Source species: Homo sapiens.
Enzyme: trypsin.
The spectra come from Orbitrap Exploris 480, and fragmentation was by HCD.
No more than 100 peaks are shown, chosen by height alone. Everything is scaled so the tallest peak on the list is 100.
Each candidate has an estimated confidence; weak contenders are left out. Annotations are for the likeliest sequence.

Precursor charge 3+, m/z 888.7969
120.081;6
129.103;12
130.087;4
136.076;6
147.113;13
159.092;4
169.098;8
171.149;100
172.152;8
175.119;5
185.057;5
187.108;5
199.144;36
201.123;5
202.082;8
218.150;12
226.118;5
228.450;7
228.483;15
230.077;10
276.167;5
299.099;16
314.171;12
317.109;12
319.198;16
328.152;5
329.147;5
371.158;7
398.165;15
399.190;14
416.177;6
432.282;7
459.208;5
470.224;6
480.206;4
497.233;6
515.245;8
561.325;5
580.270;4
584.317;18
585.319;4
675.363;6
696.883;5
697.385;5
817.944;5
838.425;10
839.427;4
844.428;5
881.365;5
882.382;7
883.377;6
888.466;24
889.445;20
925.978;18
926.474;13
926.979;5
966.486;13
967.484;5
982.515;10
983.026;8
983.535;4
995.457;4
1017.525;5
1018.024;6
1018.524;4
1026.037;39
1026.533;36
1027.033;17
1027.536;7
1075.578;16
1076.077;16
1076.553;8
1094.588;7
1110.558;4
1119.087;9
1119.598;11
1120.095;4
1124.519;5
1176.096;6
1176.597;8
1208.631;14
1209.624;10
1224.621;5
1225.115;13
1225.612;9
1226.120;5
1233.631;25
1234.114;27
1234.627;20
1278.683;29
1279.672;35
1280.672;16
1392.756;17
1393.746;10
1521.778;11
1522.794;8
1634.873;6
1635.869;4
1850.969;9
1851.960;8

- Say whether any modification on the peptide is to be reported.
  No, none.

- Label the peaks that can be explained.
  a2 (171.149); y18++ (1026.037); b2 (199.144); y18++ M+1 (1026.533); y11 (1279.672); y22++ (1233.631); y16++ (925.978); y18++ M+2 (1027.033); y12 (1392.756); y19++ M+1 (1076.077); internal DNS-H2O (299.099); y3 (319.198); y11 M+1 (1280.672); y19++ (1075.578); y10 (1208.631); y8 (966.486); y22-NH3++ (1225.115); y1 (147.113); y16++ M+1 (926.474); b3 (314.171); y1-H2O (129.103); internal DNS (317.109); y2 (218.150); y20++ M+1 (1119.598); y13 (1521.778); y7 (838.425); internal DN (230.077); y10 M+1 (1209.624); y17++ (982.515); y22-NH3++ M+1 (1225.612); y16 (1850.969); y20++ (1119.087); internal SV-H2O (169.098); y21++ M+1 (1176.597); a2 M+1 (172.152); y13 M+1 (1522.794); b5 (515.245); y16 M+1 (1851.960); internal NS (202.082); y9 (1094.588); y18++ M+3 (1027.536); y4 (432.282); internal VDNS (416.177); b5-H2O (497.233); y14 (1634.873); y21++ (1176.096); imm. Y (136.076); y18-NH3++ M+1 (1018.024); y6 (675.363); y22-H2O++ (1224.621); y14++ (817.944); y12++ M+1 (697.385); y5 (561.325); y16++ M+2 (926.979); y8 M+1 (967.484); y18-NH3++ (1017.525); internal VDN (329.147); y22-NH3++ M+2 (1226.120); internal SELE (459.208); y12++ (696.883); internal SV (187.108); y2-NH3 (201.123); y7 M+1 (839.427); y1-NH3 (130.087); y14 M+1 (1635.869); y20++ M+2 (1120.095); y18-NH3++ M+2 (1018.524); y20-NH3++ (1110.558)

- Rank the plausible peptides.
  VVDNSVSLSELELANKQYNELTAK
Assignment confidence: 0.99

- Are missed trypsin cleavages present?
  The chain stayed uncut after K16, which makes 1.

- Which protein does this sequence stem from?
  Centrosomal protein of 290 kDa (CEP290, O15078), residues 952 to 975.

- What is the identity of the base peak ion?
  At m/z 171.149 the ion is a2, which denotes the first 2 residues (VV), charge 1+, minus CO.

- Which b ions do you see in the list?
  b2, b3 and b5.